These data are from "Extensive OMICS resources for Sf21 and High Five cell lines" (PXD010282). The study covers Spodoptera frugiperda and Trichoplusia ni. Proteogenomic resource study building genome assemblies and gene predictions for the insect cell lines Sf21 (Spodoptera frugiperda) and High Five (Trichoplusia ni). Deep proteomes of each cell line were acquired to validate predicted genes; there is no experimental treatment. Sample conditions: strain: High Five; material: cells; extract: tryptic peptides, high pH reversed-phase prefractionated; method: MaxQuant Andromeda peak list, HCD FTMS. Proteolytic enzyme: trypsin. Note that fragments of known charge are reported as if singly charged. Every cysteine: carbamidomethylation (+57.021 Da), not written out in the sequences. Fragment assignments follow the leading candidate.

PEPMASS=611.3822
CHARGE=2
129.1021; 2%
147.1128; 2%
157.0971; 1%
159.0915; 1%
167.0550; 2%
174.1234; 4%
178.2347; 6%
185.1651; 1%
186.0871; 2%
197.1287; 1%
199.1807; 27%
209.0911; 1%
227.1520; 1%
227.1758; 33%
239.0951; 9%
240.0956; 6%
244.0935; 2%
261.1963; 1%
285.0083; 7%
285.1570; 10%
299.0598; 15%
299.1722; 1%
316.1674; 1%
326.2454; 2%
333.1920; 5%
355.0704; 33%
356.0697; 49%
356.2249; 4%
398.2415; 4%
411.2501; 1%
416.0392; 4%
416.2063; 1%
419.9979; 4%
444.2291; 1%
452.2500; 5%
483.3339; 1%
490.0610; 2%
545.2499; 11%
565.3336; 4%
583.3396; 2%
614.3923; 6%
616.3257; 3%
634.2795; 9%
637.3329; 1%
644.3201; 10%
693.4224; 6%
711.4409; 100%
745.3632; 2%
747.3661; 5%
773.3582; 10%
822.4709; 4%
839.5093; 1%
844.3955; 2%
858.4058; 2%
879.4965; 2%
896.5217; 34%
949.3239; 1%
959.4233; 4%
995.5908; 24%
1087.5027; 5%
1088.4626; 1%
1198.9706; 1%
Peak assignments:
y(1): 147.11
y(6): 614.39
y(7): 711.44
y(7)++: 356.22
y(9): 896.52
y(10): 995.59
b(2): 227.18
b(3): 326.25
y(1)-H2O: 129.10
y(8)-NH3: 822.47
y(8)-H2O++: 411.25
y(9)-NH3: 879.50
a(2): 199.18
VG internal: 157.10
GQ internal: 186.09
VGQ internal: 285.16
LVGQ internal: 398.24
PPGTV internal: 452.25
PPGTVI internal: 565.33
What it could be:
1) LLVGQPPGTVIK (99%)
Molecular formula: C57H100N14O15
Monoisotopic mass: 1220.7493 Da
Precursor mass error: +0.5 ppm
Bond coverage: 5 of 11
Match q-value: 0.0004